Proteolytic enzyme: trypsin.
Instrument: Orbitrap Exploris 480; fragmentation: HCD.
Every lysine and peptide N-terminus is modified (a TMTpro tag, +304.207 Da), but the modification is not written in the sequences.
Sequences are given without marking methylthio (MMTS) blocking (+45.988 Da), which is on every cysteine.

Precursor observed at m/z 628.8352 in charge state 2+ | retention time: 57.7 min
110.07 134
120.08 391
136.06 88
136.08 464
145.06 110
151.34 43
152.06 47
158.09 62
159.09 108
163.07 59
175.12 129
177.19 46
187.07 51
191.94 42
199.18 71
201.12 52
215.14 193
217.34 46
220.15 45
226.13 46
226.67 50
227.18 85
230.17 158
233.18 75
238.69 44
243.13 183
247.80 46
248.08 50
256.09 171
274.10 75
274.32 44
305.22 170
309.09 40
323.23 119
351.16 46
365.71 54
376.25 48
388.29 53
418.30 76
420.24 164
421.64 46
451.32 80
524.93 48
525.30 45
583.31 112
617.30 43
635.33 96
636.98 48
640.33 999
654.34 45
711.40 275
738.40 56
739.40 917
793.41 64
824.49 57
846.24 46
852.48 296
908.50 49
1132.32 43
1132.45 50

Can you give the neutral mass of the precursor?
(m/z − 1.00728) × 2 = 1255.656 Da.

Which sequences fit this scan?
DYGVLLEGS, 98%

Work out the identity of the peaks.
136.08 is immonium Y, 145.06 is y2-H2O+, 163.07 is y2+, 187.07 is int. EG, 199.18 is int. LL-CO, 215.14 is int. LE-CO, 227.18 is int. LL, 243.13 is int. LE, 274.10 is y3-H2O+, 305.22 is whole tag, 420.24 is b1+, 583.31 is b2+, 640.33 is b3+, 711.40 is a4+, 739.40 is b4+, 824.49 is a5+, 852.48 is b5+

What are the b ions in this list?
b1, b2, b3, b4 and b5.

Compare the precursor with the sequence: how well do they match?
We calculate m/z 628.8383, so the error is -5.0 ppm.